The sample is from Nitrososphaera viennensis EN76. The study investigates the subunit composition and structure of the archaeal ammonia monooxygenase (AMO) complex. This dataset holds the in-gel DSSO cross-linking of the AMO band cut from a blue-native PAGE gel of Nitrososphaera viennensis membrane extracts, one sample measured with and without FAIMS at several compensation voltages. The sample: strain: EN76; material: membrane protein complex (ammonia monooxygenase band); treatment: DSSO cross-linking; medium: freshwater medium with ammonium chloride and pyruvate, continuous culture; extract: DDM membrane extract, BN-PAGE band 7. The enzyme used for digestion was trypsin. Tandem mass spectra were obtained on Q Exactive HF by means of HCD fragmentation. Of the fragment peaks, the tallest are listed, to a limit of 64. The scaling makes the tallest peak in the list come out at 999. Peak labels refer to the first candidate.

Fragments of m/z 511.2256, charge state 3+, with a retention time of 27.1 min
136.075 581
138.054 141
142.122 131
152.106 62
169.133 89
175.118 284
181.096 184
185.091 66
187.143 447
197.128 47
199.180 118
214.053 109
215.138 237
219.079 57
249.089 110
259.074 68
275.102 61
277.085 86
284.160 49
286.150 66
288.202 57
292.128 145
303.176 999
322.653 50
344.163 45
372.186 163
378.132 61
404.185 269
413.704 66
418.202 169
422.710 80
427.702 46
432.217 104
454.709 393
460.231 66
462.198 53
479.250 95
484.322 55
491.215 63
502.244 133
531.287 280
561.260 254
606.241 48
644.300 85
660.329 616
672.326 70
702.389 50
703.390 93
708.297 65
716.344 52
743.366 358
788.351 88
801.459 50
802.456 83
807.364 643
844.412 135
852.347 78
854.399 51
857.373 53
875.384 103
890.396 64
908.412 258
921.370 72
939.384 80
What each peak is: 175.118: y1, 303.176: y2, 432.217: y3, 561.260: y4, 708.297: y5, 852.347: y7, 939.384: y8, 292.128: b2, 286.150: y2-NH3, 644.300: y5-CH4SO, 788.351: y7-CH4SO, 875.384: y8-CH4SO, 921.370: y8-H2O, 275.102: b2-NH3, 462.198: b4-H2O, 136.075: Imm-Y
Putative IDs:
- YQSTLSGSM(ox)EEQR (almost certain)
PTMs: oxidation on M9
Calculated monoisotopic mass: 1530.6620 Da
Error: -4.6 ppm
Matched intensity: 32%
Backbone bonds with an ion: 8 of 12
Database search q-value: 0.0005
Protein: Putative iron/lead transporter (NVIE_013460, A0A060HJ83)
Location: 176-188
Taxon: Nitrososphaera viennensis
Precursor neutral mass: 1530.655 Da
Order taken from the database: Y1-Q2, S3-L5, G7-S8